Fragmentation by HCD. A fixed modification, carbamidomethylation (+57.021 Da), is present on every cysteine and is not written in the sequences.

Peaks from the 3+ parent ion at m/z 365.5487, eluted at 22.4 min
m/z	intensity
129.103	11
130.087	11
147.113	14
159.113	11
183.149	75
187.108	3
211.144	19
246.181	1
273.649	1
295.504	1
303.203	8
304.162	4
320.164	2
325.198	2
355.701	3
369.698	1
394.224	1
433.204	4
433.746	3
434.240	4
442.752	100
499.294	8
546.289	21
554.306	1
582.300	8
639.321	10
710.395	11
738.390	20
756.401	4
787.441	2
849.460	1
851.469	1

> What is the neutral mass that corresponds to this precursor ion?
The neutral mass is 1093.624 Da, from (m/z − 1.00728) × 3.

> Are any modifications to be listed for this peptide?
No modification to report.

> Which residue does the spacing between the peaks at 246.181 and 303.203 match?
The gap comes to 57.022. The residue that fits is glycine (G), residue mass 57.021.

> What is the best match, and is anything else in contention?
* PLPARQEGVK	0.99

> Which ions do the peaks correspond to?
  442.752 y8^2
  183.149 a2
  211.144 b2
  147.113 y1
  129.103 y1-H2O
  130.087 y1-NH3
  639.321 internal PARQEG
  582.300 internal PARQE
  303.203 y3
  499.294 y9^2
  434.240 y8-NH3^2
  433.746 y8-H2O^2
  325.198 internal PAR
  787.441 y7
  295.504 y8^3
  394.224 y7^2
  849.460 b8
  246.181 y2